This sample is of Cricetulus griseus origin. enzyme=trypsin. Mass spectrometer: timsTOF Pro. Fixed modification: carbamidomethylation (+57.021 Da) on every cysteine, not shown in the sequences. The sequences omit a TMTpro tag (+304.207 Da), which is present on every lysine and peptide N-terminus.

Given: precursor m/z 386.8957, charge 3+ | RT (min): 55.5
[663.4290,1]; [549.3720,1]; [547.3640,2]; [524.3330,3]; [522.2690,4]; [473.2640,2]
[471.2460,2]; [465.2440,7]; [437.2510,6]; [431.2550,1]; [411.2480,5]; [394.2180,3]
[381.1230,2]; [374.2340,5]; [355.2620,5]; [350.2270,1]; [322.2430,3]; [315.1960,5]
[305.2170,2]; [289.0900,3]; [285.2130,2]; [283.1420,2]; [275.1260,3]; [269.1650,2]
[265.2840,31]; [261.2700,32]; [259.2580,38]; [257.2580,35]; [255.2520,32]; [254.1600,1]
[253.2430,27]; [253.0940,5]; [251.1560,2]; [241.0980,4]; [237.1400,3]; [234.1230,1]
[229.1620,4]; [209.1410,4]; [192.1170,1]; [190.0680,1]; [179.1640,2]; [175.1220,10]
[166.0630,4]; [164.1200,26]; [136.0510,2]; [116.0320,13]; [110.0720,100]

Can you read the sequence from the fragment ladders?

The precursor sits at m/z 386.8957 with charge 3+, so the neutral mass is 1157.665 Da.

From the C-terminus, the y series, with water plus one proton (19.018) as its origin:
y1 175.1220: +156.1042 = R
y3 411.2480: +236.1260 = possibly H + V
y4 524.3330: +113.0850 = L/I
Remainder from the last y ion to MH+: 634.34 = a gap (residues unknown)

Starting from a proton (1.007), the b series reads from the N-terminus:
b1 465.2440: +464.2367 = C(+57.02) with the terminal +304.21
b2 522.2690: +57.0250 = G

b 522.2690 plus y 524.3330 differs from the neutral mass plus two protons by 113.08 = L/I

These steps get as far as CGLL(236.1260 Da)R, leaving the gaps open. Mass does not tell L from I, so L stands for either.

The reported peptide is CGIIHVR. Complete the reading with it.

236.1260 = HV (calculated 236.127)
Whole peptide: calculated 1157.666 Da, measured 1157.665.

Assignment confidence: 0.98
Peak annotations: y1 at 175.1220 | y3 at 411.2480 | y4 at 524.3330 | b1 at 465.2440 | b2 at 522.2690 | y3-NH3 at 394.2180 | y4-NH3++ at 254.1600 | a1 at 437.2510 | H immonium at 110.0720 | intact tag at 305.2170